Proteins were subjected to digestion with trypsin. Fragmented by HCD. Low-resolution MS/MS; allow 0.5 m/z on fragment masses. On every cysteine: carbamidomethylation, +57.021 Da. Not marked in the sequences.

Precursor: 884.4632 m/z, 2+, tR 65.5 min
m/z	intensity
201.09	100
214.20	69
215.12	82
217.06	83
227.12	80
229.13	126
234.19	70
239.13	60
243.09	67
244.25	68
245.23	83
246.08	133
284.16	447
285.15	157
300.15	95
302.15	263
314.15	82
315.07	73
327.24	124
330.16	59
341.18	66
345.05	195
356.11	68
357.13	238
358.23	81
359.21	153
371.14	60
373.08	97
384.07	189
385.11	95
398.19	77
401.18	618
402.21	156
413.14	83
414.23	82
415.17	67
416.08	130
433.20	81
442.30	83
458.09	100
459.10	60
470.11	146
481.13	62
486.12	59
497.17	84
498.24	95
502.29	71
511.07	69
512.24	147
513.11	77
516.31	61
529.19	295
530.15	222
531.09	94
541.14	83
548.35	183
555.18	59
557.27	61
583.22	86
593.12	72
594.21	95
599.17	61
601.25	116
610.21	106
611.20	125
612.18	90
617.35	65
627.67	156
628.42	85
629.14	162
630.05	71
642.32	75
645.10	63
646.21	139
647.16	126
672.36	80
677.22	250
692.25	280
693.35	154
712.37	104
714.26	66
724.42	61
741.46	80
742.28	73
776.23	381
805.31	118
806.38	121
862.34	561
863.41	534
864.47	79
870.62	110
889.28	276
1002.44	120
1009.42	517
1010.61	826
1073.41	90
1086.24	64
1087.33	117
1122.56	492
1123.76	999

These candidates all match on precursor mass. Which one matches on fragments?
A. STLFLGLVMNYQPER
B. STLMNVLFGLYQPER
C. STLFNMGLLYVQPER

STLMNVLFGLYQPER, option B.

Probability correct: 99%
Fragment matches: 284.16 [b3-H2O] | 302.15 [b3] | 384.07 [y3-NH3] | 401.18 [y3] | 402.21 [y3 M+1] | 433.20 [b4] | 529.19 [y4 or b5-H2O] | 629.14 [b6-NH3] | 630.05 [b6-NH3 M+1] | 646.21 [b6] | 692.25 [y5] | 693.35 [y5 M+1] | 805.31 [y6] | 862.34 [y7] | 1009.42 [y8] | 1122.56 [y9]